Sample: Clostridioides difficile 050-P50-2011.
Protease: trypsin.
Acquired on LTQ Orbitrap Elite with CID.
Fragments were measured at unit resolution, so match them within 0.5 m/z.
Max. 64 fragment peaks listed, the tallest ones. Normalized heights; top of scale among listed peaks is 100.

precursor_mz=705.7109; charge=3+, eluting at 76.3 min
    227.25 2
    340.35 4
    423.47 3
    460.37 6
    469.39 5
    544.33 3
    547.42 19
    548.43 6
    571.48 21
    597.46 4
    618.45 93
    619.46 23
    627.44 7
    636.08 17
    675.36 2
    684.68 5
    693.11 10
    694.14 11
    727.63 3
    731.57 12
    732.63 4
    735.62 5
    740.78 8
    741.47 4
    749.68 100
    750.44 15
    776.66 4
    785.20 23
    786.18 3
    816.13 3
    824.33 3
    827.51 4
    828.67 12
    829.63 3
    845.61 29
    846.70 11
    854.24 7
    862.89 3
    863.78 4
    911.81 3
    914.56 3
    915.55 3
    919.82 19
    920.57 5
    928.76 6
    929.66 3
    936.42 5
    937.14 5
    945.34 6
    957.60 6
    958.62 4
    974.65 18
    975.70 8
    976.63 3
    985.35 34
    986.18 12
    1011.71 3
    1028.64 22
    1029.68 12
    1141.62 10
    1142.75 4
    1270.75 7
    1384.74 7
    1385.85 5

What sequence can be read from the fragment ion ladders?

The neutral mass is 2114.111 Da for the 3+ precursor at m/z 705.7109.

y-ion ladder, read starting at the C-terminus, from H2O plus a proton (19.018):
y ion 460.37: +441.35 = an unresolved gap
y ion 547.42: +87.05 = S
y ion 618.45: +71.03 = A
y ion 731.57: +113.12 = L/I
y ion 845.61: +114.04 = N
y ion 974.65: +129.04 = E
Subtract the last y ion from the whole peptide (MH+): 1140.47 = an unresolved gap

b ions in order from the N-terminus, measured from a proton (1.007):
b2 227.25: +226.24 = a gap that could be E + P, or L/I + L/I
b3 340.35: +113.10 = L/I
b4 469.39: +129.04 = E
b5 597.46: +128.07 = K/Q
b7 827.51: +230.05 = a gap that could be D + D, or E + T, or M + V
b8 914.56: +87.05 = S
b9 1028.64: +114.08 = N
b10 1141.62: +112.98 = L/I
b12 1384.74: +243.12 = a gap that could be D + K/Q, or E + N, or G + W, or R + S

Result: <gap 226.24>LE(K/Q)<gap 230.05>SNLENLAS<gap 441.35>, incomplete where a mass is shown. L is written for L/I.

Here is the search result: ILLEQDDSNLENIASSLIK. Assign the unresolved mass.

Gap 226.24 -> IL (226.168)
Gap 230.05 -> DD (230.054)
Gap 441.35 -> SLIK (441.295)
Total: 2114.111 Da calculated, 2114.111 Da from the precursor.

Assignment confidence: near certain, 99%
Peak labels:
460.37,y4
547.42,y5 +S
618.45,y6 +A
731.57,y7 +I
845.61,y8 +N
423.47,y8++
974.65,y9 +E
544.33,y10++ +L
227.25,b2 +IL
340.35,b3 +L
469.39,b4 +E
597.46,b5 +Q
827.51,b7 +DD
914.56,b8 +S
1028.64,b9 +N
1141.62,b10 +L
571.48,b10++
1384.74,b12 +EN
693.11,b12++
749.68,b13++ +I
785.20,b14++ +A
828.67,b15++ +S
928.76,b17++ +SL
985.35,b18++ +I
957.60,y9-NH3
919.82,b17-H2O++
636.08,b11++ or y12-H2O++
548.43,y5 iso1
619.46,y6 iso1
732.63,y7 iso1
846.70,y8 iso1
958.62,y9-NH3 iso1
975.70,y9 iso1
1029.68,b9 iso1
1142.75,b10 iso1